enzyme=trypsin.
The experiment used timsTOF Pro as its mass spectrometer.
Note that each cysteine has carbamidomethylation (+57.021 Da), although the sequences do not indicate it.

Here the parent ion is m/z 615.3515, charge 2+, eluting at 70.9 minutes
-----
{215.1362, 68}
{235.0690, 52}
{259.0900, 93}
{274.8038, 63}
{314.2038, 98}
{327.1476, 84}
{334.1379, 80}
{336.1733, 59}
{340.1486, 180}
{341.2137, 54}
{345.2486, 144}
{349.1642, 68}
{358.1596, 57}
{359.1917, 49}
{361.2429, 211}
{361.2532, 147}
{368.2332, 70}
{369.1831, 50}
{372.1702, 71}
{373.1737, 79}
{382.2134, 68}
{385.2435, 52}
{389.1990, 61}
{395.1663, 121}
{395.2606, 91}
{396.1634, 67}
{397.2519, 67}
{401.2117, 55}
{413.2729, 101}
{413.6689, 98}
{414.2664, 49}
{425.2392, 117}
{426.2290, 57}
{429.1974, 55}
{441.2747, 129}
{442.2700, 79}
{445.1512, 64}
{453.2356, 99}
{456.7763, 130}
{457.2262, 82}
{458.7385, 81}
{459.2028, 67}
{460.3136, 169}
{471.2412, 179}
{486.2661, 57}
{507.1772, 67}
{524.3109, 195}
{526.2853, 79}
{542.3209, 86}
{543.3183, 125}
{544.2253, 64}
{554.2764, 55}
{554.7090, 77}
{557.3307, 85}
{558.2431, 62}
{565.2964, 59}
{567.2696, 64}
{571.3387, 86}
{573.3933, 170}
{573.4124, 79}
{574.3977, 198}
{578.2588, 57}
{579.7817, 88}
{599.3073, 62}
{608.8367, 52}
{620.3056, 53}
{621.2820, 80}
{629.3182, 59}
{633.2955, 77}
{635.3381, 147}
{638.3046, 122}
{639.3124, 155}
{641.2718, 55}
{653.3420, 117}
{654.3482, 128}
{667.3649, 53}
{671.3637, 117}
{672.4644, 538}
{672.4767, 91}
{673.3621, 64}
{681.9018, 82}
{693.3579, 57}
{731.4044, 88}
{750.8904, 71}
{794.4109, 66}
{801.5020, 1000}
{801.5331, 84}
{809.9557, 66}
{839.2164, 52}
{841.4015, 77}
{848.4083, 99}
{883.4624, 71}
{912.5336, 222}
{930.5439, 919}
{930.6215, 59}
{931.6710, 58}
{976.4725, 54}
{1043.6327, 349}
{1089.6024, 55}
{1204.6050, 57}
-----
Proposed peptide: GEIEEVIVTLK
Probability: 99%
Modifications: none; Elemental formula: C55H96N12O19; Error: -2.5 ppm; Intensity explained: 39%; Bond coverage: 7 of 10; Measured neutral mass: 1228.688 Da; Order taken from the database: G1-E2, T9-K11
Annotated peaks: y(3) 361.24, y(4) 460.31, y(5) 573.39, y(6) 672.46, y(7) 801.50, y(8) 930.54, y(9) 1043.63, b(4) 429.20, b(5) 558.24, y(8)-H2O 912.53, y(8)-H2O++ 456.78, int EEV-H2O 340.15, int EEV 358.16, int VIVT 413.27, int IEEV 471.24